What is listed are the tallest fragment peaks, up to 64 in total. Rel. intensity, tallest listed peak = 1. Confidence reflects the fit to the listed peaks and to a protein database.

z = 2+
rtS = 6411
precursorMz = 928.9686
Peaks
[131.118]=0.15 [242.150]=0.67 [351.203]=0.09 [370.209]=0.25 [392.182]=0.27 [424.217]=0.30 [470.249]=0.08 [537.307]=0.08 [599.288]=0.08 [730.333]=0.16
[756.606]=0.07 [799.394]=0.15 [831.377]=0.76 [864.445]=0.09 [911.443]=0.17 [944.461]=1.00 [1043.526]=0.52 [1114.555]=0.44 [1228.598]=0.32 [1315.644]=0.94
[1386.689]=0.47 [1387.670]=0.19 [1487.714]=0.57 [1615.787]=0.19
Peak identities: 470.249: y4; 599.288: y5; 730.333: y6; 831.377: y7; 944.461: y8; 1043.526: y9; 1114.555: y10; 1228.598: y11; 1315.644: y12; 1386.689: y13; 1487.714: y14; 1615.787: y15; 242.150: b2; 370.209: b3; 1387.670: b13; 799.394: y15-H2O^2
Call: LQQTASNAVLTMETGHR
Posterior probability: 99%
Could also be: none close
PTMs: none
Calculated monoisotopic mass: 1855.9210 Da
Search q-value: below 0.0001
Protein match: Aerotaxis receptor (PP_2111, Q88L25)
Species: Pseudomonas putida
Order taken from the database: L1-Q2, T14-R17

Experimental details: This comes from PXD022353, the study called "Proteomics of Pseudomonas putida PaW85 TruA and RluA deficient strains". Species sampled: Pseudomonas putida KT2440. Enzyme used for proteolysis: trypsin. Data were collected on LTQ Orbitrap XL.